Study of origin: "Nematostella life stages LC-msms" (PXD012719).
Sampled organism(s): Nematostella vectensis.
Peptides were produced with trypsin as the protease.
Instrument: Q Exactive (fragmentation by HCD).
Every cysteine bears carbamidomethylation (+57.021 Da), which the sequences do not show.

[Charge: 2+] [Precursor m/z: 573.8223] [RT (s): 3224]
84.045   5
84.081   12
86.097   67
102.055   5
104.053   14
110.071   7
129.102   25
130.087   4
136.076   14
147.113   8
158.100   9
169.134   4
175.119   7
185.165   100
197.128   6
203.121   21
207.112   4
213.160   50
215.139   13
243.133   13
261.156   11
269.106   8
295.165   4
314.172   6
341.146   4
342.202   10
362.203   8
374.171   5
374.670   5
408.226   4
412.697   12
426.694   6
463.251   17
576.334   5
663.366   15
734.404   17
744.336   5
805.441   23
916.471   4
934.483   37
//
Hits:
1. VLEAASITTNK (confidence 0.99)
Modified residues: none
Theoretical neutral mass: 1145.6292 Da
Error: +0.7 ppm
Matched intensity: 78%
Bonds covered: 9 of 10
Taxon: Nematostella vectensis
Observed mass: 1145.630 Da
Order not shown by the fragments: V1-L2
Peak assignments: 147.113 [y1], 261.156 [y2], 362.203 [y3], 463.251 [y4], 576.334 [y5], 663.366 [y6], 734.404 [y7], 805.441 [y8], 934.483 [y9], 213.160 [b2], 342.202 [b3], 129.102 [y1-H2O], 130.087 [y1-NH3], 916.471 [y9-H2O], 185.165 [a2], 197.128 [IT-H2O internal], 215.139 [IT internal], 243.133 [LE internal], 314.172 [LEA internal], 84.045 [imm. E-H2O], 84.081 [imm. K-NH3], 86.097 [imm. L/I], 102.055 [imm. E]